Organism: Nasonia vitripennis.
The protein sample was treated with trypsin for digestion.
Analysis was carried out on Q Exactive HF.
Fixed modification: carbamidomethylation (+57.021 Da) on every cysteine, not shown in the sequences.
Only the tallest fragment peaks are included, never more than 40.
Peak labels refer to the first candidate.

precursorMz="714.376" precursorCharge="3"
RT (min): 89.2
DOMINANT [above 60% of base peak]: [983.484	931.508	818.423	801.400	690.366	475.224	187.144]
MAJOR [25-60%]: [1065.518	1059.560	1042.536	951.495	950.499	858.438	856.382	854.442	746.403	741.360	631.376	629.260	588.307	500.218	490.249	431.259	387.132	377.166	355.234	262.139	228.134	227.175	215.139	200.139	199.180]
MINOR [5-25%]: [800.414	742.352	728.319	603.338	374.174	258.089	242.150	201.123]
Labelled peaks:
m/z 262.139: y2
m/z 377.166: y3
m/z 490.249: y4
m/z 603.338: y5
m/z 690.366: y6
m/z 818.423: y7
m/z 931.508: y8
m/z 1059.560: y9
m/z 227.175: b2
m/z 355.234: b3
m/z 741.360: b6
m/z 854.442: b7
m/z 983.484: b8
m/z 800.414: y7-H2O
m/z 801.400: y7-NH3
m/z 1042.536: y9-NH3
m/z 1065.518: b9-NH3
m/z 199.180: a2
m/z 200.139: int. VQ-CO
m/z 201.123: int. SI
m/z 228.134: int. VQ
m/z 242.150: int. LQ
m/z 258.089: int. PC
m/z 387.132: int. PCE
m/z 500.218: int. PCEI
m/z 629.260: int. PCEIE
Peptide matches:
#1 LLQPCEIEVQIQSILDDK (99%)
Mods: only the fixed ones
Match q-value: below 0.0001
Protein match: carnitine O-palmitoyltransferase (100121693, A0A7M7TAB8)
Position in protein: 352-369
Species: Nasonia vitripennis
Order taken from the database: P4-E6, D17-K18